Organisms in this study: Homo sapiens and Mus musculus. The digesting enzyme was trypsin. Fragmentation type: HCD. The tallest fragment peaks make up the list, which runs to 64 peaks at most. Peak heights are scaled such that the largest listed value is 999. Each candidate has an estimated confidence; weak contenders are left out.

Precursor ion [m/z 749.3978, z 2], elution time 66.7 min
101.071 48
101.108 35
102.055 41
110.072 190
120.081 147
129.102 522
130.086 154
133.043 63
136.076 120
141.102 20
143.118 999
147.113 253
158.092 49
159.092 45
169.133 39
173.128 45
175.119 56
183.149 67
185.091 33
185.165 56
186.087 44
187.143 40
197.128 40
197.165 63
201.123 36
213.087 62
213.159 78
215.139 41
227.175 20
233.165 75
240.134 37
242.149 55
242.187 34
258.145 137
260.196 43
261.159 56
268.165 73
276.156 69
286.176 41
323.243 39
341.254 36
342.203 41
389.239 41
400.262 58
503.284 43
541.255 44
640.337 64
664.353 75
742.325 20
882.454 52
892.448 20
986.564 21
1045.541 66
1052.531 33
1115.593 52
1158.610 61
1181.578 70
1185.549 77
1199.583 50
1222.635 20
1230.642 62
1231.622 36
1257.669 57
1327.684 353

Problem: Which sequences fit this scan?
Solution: (cam)-IPDEELRQALEK [90%]

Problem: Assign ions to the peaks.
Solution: 143.118 a1, 129.102 y1-H2O, 1327.684 y11, 147.113 y1, 130.086 y1-NH3, 258.145 y2-H2O, 664.353 y11^2, 268.165 b2, 276.156 y2, 1230.642 y10, 213.087 int PD, 1115.593 y9, 101.071 Imm-Q, 389.239 y3, 102.055 Imm-E, 101.108 Imm-K, 185.091 int PD-CO, 986.564 y8, 1222.635 b10, 892.448 b7-H2O

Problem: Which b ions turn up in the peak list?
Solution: b2 and b10.

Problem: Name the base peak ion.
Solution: The signal at m/z 143.118 is annotated a1: the first residue (I), charge 1+, minus CO.

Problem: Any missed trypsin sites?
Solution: Cleavage was missed after R7, for a total of 1.